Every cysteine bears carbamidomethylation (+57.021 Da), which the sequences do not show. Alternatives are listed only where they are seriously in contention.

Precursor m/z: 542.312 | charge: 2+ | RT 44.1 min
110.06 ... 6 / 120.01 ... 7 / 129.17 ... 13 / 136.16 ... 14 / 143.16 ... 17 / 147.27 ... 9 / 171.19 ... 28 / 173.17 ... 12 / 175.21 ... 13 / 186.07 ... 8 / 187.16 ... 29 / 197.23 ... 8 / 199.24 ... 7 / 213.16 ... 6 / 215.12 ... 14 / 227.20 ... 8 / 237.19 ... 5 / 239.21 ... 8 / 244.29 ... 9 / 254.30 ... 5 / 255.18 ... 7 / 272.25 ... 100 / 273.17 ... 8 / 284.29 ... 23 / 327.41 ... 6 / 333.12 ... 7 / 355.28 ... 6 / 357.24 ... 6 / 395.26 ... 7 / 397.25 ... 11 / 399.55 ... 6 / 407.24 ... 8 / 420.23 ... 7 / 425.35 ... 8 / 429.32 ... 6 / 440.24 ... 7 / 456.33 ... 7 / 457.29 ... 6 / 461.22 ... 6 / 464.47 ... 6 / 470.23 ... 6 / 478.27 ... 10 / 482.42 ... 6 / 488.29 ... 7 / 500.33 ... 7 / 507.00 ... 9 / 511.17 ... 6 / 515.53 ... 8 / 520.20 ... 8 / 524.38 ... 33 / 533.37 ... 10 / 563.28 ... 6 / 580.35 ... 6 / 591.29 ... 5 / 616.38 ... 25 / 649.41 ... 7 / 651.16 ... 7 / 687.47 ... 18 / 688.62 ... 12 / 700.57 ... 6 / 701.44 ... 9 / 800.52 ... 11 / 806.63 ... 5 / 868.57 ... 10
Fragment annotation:
ion	m/z
a2	143.16
b2	171.19
y1	175.21
y2-H2O	254.30
y2-NH3	255.18
y2	272.25
b3	284.29
b4	397.25
y10 2+	507.00
p-H2O 2+	533.37
y6	616.38
y7	687.47
y8	800.52
Suggested sequence: AVILATGADPR (almost certain)
PTMs: none
Formula: C47H82N14O15
Theoretical neutral mass: 1082.6084 Da
Bond coverage: 7 of 10
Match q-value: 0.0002
From protein: Thioredoxin reductase (DR_1982, Q9RSY7)
Protein's organism: Deinococcus radiodurans
Order not shown by the fragments: T6-D9

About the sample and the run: The protein sample was treated with trypsin for digestion. Fragmentation by HCD. The fragment scans are low resolution (about ±0.5 m/z).